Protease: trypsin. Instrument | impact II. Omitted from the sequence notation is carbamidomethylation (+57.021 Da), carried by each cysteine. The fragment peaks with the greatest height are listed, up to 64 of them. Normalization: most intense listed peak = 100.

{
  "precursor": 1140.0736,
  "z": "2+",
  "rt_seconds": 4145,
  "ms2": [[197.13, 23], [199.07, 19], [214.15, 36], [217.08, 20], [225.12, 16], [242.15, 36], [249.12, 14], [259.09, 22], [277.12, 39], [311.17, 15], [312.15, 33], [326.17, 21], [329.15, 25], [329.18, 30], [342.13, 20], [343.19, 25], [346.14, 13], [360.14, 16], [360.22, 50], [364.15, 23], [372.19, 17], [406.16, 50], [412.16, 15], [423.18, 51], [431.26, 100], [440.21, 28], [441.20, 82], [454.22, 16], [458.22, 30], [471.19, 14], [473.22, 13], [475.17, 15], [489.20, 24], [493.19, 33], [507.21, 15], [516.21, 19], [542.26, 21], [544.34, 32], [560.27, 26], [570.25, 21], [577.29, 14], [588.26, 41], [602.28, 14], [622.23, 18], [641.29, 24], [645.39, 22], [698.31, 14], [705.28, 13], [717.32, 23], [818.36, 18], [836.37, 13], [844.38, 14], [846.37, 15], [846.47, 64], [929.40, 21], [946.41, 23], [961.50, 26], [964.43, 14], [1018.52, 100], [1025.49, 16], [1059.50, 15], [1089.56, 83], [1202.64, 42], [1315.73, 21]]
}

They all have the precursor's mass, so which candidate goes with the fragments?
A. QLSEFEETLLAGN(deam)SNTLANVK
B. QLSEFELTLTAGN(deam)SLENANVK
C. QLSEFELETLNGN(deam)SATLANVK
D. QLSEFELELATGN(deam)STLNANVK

Option A. Number of matched b and y ions: 14 for A, 5 for B, 9 for C and 9 for D.

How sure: good, 95%
Ions assigned:
a(2): 214.15
b(2): 242.15
b(3)-18: 311.17
b(3)-17: 312.15
b(3): 329.18
y(3)-17: 343.19
y(3): 360.22
internal SEF: 364.15
internal EFE: 406.16
y(4): 431.26
b(4)-18: 440.21
b(4)-17: 441.20
b(4): 458.22
internal EETL: 473.22
internal FEET: 507.21
y(5): 544.34
b(5)-17: 588.26
y(6): 645.39
b(6)-17: 717.32
y(8): 846.47
b(8)-18: 946.41
y(9): 961.50
b(8): 964.43
y(10): 1018.52
b(9)-18: 1059.50
y(11): 1089.56
y(12): 1202.64
y(13): 1315.73